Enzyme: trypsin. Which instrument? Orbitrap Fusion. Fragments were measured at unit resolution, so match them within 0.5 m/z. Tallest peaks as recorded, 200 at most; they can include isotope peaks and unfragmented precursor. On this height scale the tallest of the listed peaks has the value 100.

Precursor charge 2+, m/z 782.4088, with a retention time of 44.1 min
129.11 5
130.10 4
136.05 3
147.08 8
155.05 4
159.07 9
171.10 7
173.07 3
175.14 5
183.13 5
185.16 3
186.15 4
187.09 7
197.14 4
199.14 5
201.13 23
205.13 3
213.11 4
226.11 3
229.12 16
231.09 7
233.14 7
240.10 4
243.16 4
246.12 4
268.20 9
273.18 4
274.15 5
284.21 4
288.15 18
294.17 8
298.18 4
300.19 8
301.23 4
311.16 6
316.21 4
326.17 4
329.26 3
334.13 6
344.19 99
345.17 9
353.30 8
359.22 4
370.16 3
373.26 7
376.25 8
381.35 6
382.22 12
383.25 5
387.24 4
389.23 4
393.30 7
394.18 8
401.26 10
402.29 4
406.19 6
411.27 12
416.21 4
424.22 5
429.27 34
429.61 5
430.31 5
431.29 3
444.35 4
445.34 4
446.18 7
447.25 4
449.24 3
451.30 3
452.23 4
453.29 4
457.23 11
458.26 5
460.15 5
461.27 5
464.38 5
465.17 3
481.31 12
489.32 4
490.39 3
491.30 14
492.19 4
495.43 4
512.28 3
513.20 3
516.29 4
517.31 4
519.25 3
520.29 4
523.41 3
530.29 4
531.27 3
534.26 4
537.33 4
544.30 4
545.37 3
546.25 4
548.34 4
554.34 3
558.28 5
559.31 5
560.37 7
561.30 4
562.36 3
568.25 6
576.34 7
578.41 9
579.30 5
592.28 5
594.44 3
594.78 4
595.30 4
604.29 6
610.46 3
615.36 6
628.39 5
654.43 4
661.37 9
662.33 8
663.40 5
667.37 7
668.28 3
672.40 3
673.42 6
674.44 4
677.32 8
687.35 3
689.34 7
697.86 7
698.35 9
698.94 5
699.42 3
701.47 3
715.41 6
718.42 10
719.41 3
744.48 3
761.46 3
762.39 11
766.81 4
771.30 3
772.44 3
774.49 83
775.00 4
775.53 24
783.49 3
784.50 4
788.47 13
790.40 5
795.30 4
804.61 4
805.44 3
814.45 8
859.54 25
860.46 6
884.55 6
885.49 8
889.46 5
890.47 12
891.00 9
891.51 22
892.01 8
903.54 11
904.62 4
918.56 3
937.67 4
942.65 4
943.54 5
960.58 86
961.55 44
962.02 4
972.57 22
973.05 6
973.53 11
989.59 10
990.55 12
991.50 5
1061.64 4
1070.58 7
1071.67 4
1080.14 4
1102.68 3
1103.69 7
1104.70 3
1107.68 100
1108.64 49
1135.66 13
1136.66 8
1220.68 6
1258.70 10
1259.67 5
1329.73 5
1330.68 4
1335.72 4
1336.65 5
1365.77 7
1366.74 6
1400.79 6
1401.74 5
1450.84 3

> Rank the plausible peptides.
1. LDDIFGEPVNAVFK | 99%

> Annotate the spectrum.
129.11 [y1-H2O] | 147.08 [y1] | 201.13 [a2] | 229.12 [b2] | 294.17 [y2] | 316.21 [a3] | 326.17 [b3-H2O] | 344.19 [b3] | 376.25 [y3-NH3] | 393.30 [y3] | 429.27 [a4] | 457.23 [b4] | 464.38 [y4] | 560.37 [y5-H2O] | 576.34 [a5] | 578.41 [y5] | 579.30 [y5 isotope] | 604.29 [b5] | 661.37 [b6] | 677.32 [y6] | 762.39 [a7] | 772.44 [b7-H2O] | 774.49 [y7] | 790.40 [b7] | 885.49 [y8-H2O] | 903.54 [y8] | 904.62 [y8 isotope] | 943.54 [y9-NH3] | 960.58 [y9] | 961.55 [y9 isotope] | 1107.68 [y10] | 1108.64 [y10 isotope] | 1220.68 [y11] | 1335.72 [y12] | 1450.84 [y13]

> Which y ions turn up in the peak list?
y1, y2, y3, y4, y5, y6, y7, y8, y9, y10, y11, y12 and y13.

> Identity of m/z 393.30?
The annotation at m/z 393.30 is y3, which stands for the last 3 residues (VFK), charge 1+.

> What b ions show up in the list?
b2, b3, b4, b5, b6 and b7.